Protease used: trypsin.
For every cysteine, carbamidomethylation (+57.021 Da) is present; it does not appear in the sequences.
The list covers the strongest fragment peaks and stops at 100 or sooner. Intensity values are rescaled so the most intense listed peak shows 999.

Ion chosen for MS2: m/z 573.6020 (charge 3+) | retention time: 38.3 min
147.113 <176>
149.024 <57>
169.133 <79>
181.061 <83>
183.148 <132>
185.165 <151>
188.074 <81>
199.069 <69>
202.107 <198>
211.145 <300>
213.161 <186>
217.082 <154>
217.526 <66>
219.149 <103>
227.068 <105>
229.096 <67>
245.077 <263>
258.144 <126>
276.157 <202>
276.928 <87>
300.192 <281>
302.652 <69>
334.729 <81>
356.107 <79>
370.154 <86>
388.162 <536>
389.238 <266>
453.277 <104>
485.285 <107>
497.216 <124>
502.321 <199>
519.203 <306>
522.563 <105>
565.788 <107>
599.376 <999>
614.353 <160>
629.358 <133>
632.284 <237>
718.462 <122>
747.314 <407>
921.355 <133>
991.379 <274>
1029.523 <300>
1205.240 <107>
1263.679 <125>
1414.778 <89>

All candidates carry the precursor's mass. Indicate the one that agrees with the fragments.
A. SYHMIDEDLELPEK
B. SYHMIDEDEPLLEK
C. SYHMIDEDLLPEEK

Option B. Matched b and y ions per candidate: 7 for A, 11 for B and 7 for C.

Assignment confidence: 0.99
Identified fragments: y1 = 147.113; PL-CO internal = 183.148; PL internal = 211.145; DE-CO internal = 217.082; DE-H2O internal = 227.068; DE internal = 245.077; y2-H2O = 258.144; y2 = 276.157; y5^2 = 300.192; b3-H2O = 370.154; b3 = 388.162; y3 = 389.238; HMID internal = 497.216; y4 = 502.321; b4 = 519.203; y5 = 599.376; b5 = 632.284; b6 = 747.314; b8 = 991.379